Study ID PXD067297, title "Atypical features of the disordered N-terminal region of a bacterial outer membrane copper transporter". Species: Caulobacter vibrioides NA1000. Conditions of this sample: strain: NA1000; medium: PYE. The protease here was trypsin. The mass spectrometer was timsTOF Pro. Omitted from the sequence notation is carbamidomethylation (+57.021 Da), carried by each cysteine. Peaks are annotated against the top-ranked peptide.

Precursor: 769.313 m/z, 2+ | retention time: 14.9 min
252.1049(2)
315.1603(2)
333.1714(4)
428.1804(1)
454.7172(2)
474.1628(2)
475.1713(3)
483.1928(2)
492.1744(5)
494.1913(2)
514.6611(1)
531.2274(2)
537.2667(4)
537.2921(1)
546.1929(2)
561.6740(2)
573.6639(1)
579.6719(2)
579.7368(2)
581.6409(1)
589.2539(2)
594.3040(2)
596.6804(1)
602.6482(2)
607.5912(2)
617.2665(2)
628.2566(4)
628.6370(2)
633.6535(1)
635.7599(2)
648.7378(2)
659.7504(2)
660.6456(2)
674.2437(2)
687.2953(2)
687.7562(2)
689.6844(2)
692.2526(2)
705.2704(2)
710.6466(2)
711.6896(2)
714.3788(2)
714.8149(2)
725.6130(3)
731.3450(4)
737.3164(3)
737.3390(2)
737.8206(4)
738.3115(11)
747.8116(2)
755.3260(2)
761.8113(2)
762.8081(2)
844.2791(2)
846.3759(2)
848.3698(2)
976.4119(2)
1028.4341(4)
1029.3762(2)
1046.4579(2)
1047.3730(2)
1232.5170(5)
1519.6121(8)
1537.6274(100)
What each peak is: 333.1714 -> y3 | 537.2667 -> y5 | 731.3450 -> y7 | 846.3759 -> y8 | 1046.4579 -> y10 | 1232.5170 -> y12 | 492.1744 -> b5 | 692.2526 -> b7 | 1028.4341 -> y10-H2O | 579.7368 -> y11-NH3^2+ | 428.1804 -> b5-CH4SO | 474.1628 -> b5-H2O | 628.2566 -> b7-CH4SO | 674.2437 -> b7-H2O | 737.3164 -> p-CH4SO^2+ | 1537.6274 -> p | 737.8206 -> p-CH4SO^2+ M+1
Call: TGM(ox)GEAEDGHGFEGK
Conf.: probable, 90%
PTMs: oxidation on M3 | Elemental formula: C62H92N18O26S | Intensity explained: 60% | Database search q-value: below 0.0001 | From protein: Fructose-1,6-bisphosphate aldolase (CCNA_03360, A0A0H3CBD8) | Residues: 151-165 | Precursor neutral mass: 1536.611 Da | Residues the ladder does not order: T1-M3, G4-E5, A6-E7, G9-H10, G11-F12, E13-K15